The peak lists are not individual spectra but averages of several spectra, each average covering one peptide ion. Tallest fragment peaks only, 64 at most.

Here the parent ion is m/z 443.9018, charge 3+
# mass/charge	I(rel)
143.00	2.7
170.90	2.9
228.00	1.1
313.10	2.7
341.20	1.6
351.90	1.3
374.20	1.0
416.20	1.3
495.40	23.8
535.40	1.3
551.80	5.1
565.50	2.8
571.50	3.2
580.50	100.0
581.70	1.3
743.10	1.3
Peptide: GLGLSAEHGSFVR 99%
Modified residues: none
Molecular formula: C58H92N18O18
Calculated monoisotopic mass: 1328.6837 Da
Share of listed intensity explained: 93%
Bonds covered: 3 of 12
Source protein: Trehalose-phosphatase (tpp1, P78875)
Residues: 626-638
Residues the ladder does not order: G1-L2, S5-R13
Fragment assignments: 495.40: y9^2+ | 551.80: y10^2+ +L | 580.50: y11^2+ +G | 170.90: b2 +GL | 341.20: b4 +GL | 571.50: y11-H2O^2+ | 143.00: a2 | 313.10: a4

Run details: The sample derives from Schizosaccharomyces pombe. Ion dissociation was performed by CID. Fragment tolerance: 0.5 m/z.